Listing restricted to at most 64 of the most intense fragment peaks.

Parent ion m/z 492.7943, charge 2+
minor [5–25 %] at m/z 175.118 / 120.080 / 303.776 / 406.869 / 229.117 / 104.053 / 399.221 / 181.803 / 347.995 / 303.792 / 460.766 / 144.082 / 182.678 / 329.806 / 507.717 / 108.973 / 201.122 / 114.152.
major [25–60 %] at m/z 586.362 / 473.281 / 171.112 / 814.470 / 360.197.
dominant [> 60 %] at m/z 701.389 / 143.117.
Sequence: GLLDLLANR
Probability correct: 99%
Modifications: none; Chemical formula: C43H77N13O13; Error: -2.4 ppm; Intensity explained: 73%; Bonds covered: 6 of 8; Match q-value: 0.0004; Protein match: Uncharacterized protein C05D11.1-like (LOC116296177, A0A6P8HX83); Residues: 76-84; Order not fixed by the main ion series: G1-L2, A7-N8
Fragment annotation: 143.117 (a2), 171.112 (b2), 175.118 (y1), 201.122 (int(LD-CO)), 229.117 (int(LD)), 360.197 (y3), 399.221 (b4), 473.281 (y4), 586.362 (y5), 701.389 (y6), 814.470 (y7)

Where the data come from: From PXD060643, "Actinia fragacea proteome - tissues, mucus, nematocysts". Organism: Actinia fragacea. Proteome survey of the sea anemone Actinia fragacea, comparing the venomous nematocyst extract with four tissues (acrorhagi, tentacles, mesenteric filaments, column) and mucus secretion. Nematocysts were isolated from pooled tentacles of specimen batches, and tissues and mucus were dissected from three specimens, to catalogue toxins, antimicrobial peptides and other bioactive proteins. Protein cleavage by trypsin. Recorded with HCD fragmentation (instrument: Q Exactive HF).